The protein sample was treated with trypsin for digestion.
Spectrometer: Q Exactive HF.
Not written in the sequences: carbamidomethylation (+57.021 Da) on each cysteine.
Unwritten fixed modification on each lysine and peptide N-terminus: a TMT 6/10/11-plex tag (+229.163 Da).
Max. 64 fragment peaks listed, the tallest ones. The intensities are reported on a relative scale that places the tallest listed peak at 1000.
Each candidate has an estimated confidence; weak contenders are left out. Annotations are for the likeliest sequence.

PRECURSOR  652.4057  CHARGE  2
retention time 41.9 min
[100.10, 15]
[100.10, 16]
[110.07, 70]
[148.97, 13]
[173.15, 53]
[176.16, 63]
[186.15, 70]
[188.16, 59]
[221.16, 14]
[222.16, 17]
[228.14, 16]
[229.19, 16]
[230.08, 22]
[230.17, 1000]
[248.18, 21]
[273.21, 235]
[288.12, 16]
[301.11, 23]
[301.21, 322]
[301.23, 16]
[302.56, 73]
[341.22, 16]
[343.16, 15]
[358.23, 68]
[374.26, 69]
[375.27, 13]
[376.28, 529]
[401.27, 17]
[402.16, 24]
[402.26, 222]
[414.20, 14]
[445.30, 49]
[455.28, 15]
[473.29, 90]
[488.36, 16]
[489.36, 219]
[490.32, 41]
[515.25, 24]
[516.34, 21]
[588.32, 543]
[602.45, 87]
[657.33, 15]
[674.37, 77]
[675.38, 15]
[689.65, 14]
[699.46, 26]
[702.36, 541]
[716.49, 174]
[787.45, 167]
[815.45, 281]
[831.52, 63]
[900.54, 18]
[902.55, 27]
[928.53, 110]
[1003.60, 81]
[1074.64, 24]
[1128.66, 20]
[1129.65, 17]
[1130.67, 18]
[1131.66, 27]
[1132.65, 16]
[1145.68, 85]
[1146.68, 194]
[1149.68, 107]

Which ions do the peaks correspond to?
{"y1 +K": 376.28, "y2 +I": 489.36, "y3 +L": 602.45, "y4 +N": 716.49, "y5 +D": 831.52, "y6 +A": 902.55, "y7 +T": 1003.60, "b1 +A": 301.21, "b2 +T": 402.26, "b3 +A": 473.29, "b4 +D": 588.32, "b5 +N": 702.36, "b6 +L": 815.45, "b7 +I": 928.53, "y4-NH3": 699.46, "b3-H2O": 455.28, "a1": 273.21, "a2": 374.26, "a3": 445.30, "a5": 674.37, "a6": 787.45, "a7": 900.54, "int NL": 228.14, "int DN": 230.08, "int TAD": 288.12, "int ADN": 301.11, "int NLI": 341.22, "int DNL": 343.16, "int TADN": 402.16, "int ADNL": 414.20, "cleaved tag": 230.17}

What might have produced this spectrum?
ATADNLIK
Estimated probability: 0.99
Other possibilities: n/a

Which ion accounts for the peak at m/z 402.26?
The ion observed at m/z 402.26 is b2. It represents the first 2 residues (AT), charge 1+.

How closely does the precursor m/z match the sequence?
Referenced to the computed m/z of 652.4029, the error is +4.3 ppm.

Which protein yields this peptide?
Enoyl-CoA delta isomerase 1, mitochondrial (Eci1, P42125), residues 248 to 255.

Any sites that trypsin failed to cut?
The peptide contains none.